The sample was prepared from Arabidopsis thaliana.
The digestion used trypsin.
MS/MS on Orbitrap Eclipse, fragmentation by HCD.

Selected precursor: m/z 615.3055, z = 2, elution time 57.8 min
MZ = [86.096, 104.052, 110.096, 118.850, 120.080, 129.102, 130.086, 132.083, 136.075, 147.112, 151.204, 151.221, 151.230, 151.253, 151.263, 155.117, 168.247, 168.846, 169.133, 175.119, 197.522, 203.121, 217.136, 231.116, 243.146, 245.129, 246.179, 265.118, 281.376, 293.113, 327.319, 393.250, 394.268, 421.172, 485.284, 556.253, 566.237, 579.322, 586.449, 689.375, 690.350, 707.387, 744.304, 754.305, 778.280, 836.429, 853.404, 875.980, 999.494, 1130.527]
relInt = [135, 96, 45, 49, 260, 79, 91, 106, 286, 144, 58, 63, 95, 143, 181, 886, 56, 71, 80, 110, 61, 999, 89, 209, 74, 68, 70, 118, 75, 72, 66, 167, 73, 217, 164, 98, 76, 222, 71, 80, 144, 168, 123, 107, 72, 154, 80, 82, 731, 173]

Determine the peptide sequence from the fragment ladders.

The 2+ precursor at m/z 615.3055 corresponds to a neutral mass of 1228.596 Da.

y ladder from the C-terminus, baseline water + proton = 19.018:
y1 147.112: +128.094 = K
y2 246.179: +99.067 = V
y3 393.250: +147.071 = F
y4 579.322: +186.072 = W
y5 707.387: +128.065 = Q
y6 836.429: +129.042 = E
y7 999.494: +163.065 = Y
y8 1130.527: +131.033 = M
Spacing between the final y ion and MH+: 99.08 = V

The matched peptide reads VMYEQWFVK and has a calculated mass of 1228.595 Da.

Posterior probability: 0.99
Labelled peaks: y1 147.112, y2 246.179, y3 393.250, y4 579.322, y5 707.387, y6 836.429, y7 999.494, y8 1130.527, b2 231.116, y1-H2O 129.102, y1-NH3 130.086, y5-NH3 690.350, a2 203.121, internal YE-CO 265.118, internal YE 293.113, internal YEQ 421.172, imm. M 104.052, imm. F 120.080, imm. Y 136.075